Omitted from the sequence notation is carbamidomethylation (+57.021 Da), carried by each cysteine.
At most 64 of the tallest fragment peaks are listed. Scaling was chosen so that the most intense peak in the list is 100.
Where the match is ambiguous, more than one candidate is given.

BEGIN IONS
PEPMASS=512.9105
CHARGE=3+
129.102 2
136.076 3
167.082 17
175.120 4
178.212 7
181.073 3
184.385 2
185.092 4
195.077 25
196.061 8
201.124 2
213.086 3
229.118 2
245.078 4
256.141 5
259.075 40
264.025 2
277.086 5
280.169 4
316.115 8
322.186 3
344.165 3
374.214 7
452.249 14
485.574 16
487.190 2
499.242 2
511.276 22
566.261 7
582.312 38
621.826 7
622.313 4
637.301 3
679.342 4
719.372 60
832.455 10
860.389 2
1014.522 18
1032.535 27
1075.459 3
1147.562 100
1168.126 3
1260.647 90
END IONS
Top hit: EM[+15.9949]IDEALHAHAQR
Chance of being right: 0.99
Formula: C63H101N21O22S
Calculated monoisotopic mass: 1535.7151 Da
Precursor error: -3.5 ppm
Share of listed intensity explained: 80%
Backbone bonds with an ion: 10 of 12
Protein's organism: Trichoplusia ni
Explained peaks: 1147.562 y10 | 1260.647 y11 | 719.372 y6 | 259.075 b2-H2O | 582.312 y5 | 1032.535 y9 | 511.276 y4 | 1014.522 y9-H2O | 452.249 y8^2 | 832.455 y7 | 316.115 int(DEA) | 374.214 y3 | 621.826 y11-H2O^2 | 256.141 y4^2 | 277.086 b2 | 175.120 y1 | 622.313 y11-NH3^2 | 245.078 int(DE) | 322.186 int(ALH) | 213.086 b2-CH4SO | 487.190 b4-H2O | 229.118 int(ID) | 201.124 int(ID-CO)

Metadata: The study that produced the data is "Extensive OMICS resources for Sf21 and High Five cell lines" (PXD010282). Species listed for the study: Spodoptera frugiperda and Trichoplusia ni. Experimental condition: strain: High Five; material: cells; extract: tryptic peptides, high pH reversed-phase prefractionated; method: MaxQuant Andromeda peak list, HCD FTMS. Digested with trypsin. Where isotope peaks gave a fragment's charge, it was converted to its singly charged m/z.